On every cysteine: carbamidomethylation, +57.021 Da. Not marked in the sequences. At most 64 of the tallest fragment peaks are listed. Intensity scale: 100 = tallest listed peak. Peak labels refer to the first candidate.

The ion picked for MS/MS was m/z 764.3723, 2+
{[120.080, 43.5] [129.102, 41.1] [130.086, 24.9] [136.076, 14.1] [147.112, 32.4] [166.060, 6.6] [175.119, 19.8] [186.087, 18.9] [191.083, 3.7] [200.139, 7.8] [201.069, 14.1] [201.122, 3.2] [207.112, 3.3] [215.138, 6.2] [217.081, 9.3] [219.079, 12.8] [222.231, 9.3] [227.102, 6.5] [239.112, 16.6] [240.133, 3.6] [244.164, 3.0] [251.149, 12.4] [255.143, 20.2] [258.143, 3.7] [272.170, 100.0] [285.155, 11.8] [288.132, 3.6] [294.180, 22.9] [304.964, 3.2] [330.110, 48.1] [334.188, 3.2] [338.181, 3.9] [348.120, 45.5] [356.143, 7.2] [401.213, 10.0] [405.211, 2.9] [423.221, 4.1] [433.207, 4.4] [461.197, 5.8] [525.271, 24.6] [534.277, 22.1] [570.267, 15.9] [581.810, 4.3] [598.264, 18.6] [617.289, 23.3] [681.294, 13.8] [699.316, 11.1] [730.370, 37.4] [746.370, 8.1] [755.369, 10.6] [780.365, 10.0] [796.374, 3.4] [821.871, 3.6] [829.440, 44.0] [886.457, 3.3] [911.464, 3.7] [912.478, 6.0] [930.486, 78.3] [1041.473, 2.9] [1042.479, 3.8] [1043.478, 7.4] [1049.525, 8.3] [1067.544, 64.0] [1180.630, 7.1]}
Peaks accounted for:
y1: 175.119
a2: 191.083
b2-H2O: 201.069
internal-TV: 201.122
internal-SE: 217.081
b2: 219.079
internal-EP: 227.102
internal-HT: 239.112
internal-IH: 251.149
y2-NH3: 255.143
y2: 272.170
b3-H2O: 330.110
internal-HTV: 338.181
b3: 348.120
internal-EEP: 356.143
y3: 401.213
y9-H2O++: 525.271
y9++: 534.277
a5: 570.267
y10-H2O++: 581.810
b5: 598.264
y5: 617.289
b6-H2O: 681.294
b6: 699.316
y6: 730.370
p-H2O++: 755.369
b7-H2O: 780.365
y7: 829.440
b8: 911.464
y8-H2O: 912.478
y8: 930.486
y9: 1067.544
y10: 1180.630
Candidates:
1) MSEIHTVLSEEPR (0.99)
Calculated monoisotopic mass: 1526.7399 Da
Intensity explained: 69%
Residues whose order the peaks leave open: M1-S2, S9-E10

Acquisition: Sampled organism(s): Mus musculus. The protease used was trypsin. The mass spectrometer used was Q Exactive HF, with HCD as the fragmentation method.